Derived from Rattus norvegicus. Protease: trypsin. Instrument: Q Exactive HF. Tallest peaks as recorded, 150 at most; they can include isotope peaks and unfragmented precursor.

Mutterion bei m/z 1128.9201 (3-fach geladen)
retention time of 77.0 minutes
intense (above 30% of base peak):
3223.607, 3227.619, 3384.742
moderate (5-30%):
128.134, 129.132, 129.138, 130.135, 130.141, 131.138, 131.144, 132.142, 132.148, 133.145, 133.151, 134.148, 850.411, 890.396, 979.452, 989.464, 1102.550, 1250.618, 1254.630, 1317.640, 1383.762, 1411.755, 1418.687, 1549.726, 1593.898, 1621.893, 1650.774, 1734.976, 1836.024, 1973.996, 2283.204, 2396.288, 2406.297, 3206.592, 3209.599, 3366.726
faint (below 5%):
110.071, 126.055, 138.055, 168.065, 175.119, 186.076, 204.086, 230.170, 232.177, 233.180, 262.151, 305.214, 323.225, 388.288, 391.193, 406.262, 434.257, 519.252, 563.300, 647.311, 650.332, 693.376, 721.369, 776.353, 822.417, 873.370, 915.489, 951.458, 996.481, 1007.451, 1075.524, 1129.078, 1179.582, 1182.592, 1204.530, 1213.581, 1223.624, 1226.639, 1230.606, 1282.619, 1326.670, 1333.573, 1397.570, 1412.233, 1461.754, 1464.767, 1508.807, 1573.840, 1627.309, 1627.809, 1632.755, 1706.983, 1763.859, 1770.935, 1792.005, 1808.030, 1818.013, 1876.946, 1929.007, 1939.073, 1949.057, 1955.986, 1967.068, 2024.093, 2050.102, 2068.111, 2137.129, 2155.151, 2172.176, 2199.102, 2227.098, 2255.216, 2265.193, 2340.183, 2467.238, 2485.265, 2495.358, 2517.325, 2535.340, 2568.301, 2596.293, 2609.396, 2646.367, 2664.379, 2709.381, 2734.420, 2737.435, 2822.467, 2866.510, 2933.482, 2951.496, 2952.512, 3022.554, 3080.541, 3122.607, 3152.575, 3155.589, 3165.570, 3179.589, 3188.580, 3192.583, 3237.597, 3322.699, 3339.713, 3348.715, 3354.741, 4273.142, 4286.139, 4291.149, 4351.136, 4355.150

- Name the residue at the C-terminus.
  Arginine [R].

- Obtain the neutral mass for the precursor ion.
  From (m/z − 1.00728) × 3 we get 3383.738 Da.

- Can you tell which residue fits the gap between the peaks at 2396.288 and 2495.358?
  The residue matching the gap of 99.070 is valine (V), residue mass 99.068.

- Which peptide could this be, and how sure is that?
  [TMTpro]-EESAEEK[TMTpro]PLLTMTSQLVNEQQESR
P(correct): 99%
Could also be: nothing close

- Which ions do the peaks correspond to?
  * 3384.74 = precursor
* 1411.76 = b7
* 128.13 = reporter ion
* 132.15 = reporter ion
* 129.14 = reporter ion
* 130.14 = reporter ion
* 134.15 = reporter ion
* 130.14 = reporter ion
* 133.15 = reporter ion
* 131.14 = reporter ion
* 129.13 = reporter ion
* 133.15 = reporter ion
* 1621.89 = b9
* 1734.98 = b10
* 1974.00 = y17
* 1650.77 = y14
* 890.40 = y7
* 1418.69 = y12
* 1317.64 = y11
* 132.14 = reporter ion
* 131.14 = reporter ion
* 1836.02 = b11
* 989.46 = y8
* 1549.73 = y13
* 979.45 = b6
* 1102.55 = y9
* 2396.29 = b16
* 2406.30 = y18
* 2283.20 = b15
* 850.41 = b5
* 1593.90 = a9
* 1383.76 = a7
* 1763.86 = y15
* 1230.61 = y10
* 2068.11 = b13
* 647.31 = y5
* 262.15 = y2
* 1818.01 = b11-H2O
* 434.26 = b1
* 1967.07 = b12
* 175.12 = y1
* 2265.19 = b15-H2O
* 2495.36 = b17
* 305.21 = intact tag
* 1706.98 = a10
* 563.30 = b2
* 2951.50 = y23
* 776.35 = y6
* 721.37 = b4
* 1213.58 = y10-NH3
* 2535.34 = y19
* 1508.81 = b8
* 2664.38 = y20
* 1949.06 = b12-H2O
* 2155.15 = b14
* 650.33 = b3
* 2137.13 = b14-H2O
* 519.25 = y4
* 2952.51 = y23 iso1
* 873.37 = y7-NH3
* 2050.10 = b13-H2O
* 1876.95 = y16
* 2255.22 = a15
* 1632.76 = y14-H2O
* 391.19 = y3
* 2822.47 = y22
* 2609.40 = b18
* 2866.51 = b20
* 2517.33 = y19-H2O
* 951.46 = a6
* 2933.48 = y23-H2O
* 406.26 = a1
* 1939.07 = a12
* 1808.03 = a11
* 822.42 = a5
* 693.38 = a4
* 1955.99 = y17-H2O
* 2646.37 = y20-H2O